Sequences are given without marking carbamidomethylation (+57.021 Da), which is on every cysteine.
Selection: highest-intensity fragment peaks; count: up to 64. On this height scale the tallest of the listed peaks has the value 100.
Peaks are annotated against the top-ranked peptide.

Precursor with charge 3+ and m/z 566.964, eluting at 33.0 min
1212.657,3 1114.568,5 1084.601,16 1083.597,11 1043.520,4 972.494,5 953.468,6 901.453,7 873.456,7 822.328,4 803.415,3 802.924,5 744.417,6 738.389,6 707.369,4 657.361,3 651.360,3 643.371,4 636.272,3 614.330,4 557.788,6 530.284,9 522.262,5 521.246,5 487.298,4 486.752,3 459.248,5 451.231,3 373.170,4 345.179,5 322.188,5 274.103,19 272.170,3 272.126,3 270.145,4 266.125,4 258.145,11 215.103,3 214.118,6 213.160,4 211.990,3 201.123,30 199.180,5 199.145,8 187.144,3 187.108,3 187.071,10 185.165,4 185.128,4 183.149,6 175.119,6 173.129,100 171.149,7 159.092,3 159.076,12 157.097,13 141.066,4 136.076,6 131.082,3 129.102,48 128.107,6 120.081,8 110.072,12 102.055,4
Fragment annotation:
175.119 y_1
272.170 y_2
651.360 y_5
738.389 y_6
901.453 y_7
451.231 y_7²⁺
972.494 y_8
486.752 y_8²⁺
1043.520 y_9
522.262 y_9²⁺
1114.568 y_10
557.788 y_10²⁺
614.330 y_11²⁺
159.076 b_2
274.103 b_3
373.170 b_4
141.066 b_2-H2O
131.082 a_2
345.179 a_4
214.118 int. AAA
272.126 int. GDV
102.055 immonium E
110.072 immonium H
136.076 immonium Y
Suggested sequence: TGDVVLAAAYSHELPR (confidence 0.99)
Chemical formula: C75H119N21O24
Monoisotopic mass: 1697.8737 Da
Explained intensity: 26%
Protein: Large ribosomal subunit protein uL18 (RPL5, P26321)
Species: Saccharomyces cerevisiae
Precursor neutral mass: 1697.870 Da
Specificity: one end was not made by the enzyme

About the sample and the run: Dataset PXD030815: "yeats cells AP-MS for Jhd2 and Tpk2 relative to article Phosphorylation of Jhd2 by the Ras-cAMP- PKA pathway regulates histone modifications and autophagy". Biological source: Saccharomyces cerevisiae. Sample conditions: material: affinity-purified protein complexes from cell lysate; medium: YPD rich medium; time: grown to OD600 1.0; extract: anti-FLAG or IgG bead affinity purification, on-bead trypsin digest. Cleavage enzyme: trypsin. Spectra from Q Exactive HF, fragmentation method HCD.